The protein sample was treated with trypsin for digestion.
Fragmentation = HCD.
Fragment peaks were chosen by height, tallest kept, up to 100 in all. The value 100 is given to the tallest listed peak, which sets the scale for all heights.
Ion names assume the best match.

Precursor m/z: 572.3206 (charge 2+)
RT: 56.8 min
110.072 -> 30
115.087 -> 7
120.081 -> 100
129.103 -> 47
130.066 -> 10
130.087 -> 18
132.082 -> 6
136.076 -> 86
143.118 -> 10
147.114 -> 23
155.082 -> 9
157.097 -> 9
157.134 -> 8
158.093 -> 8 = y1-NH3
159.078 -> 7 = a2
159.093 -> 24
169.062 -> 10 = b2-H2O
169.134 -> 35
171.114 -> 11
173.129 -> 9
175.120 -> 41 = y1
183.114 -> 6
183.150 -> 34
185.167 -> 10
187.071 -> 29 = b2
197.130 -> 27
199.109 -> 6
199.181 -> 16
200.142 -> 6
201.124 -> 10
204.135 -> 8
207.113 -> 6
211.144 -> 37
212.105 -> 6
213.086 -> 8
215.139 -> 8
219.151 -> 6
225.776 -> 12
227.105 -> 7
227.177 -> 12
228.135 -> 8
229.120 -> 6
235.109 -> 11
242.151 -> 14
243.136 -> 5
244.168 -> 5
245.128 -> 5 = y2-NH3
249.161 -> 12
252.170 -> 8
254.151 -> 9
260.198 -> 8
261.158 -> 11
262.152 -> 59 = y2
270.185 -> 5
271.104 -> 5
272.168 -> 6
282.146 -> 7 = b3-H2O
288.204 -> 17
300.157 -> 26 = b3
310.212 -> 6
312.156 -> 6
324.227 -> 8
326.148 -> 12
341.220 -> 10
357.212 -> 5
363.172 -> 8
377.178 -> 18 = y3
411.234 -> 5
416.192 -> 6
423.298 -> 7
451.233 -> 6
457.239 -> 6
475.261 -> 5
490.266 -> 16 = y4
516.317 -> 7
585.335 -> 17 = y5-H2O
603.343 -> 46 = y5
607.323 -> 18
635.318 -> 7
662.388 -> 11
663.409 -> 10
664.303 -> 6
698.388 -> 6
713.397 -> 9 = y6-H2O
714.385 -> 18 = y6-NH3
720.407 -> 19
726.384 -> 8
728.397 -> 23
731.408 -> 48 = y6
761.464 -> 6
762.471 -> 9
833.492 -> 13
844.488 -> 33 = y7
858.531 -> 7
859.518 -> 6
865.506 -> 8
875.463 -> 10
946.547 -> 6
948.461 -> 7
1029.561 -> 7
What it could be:
  EGLLQLLDSR [firm, 99%]
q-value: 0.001 | Neutral mass: 1142.627 Da | Residues whose order the peaks leave open: E1-G2
Likely interfering peptide: VGLFPDVLER [z=2] - b2 157.097, b3 270.185, y4 516.317, b7 728.397, y7 875.463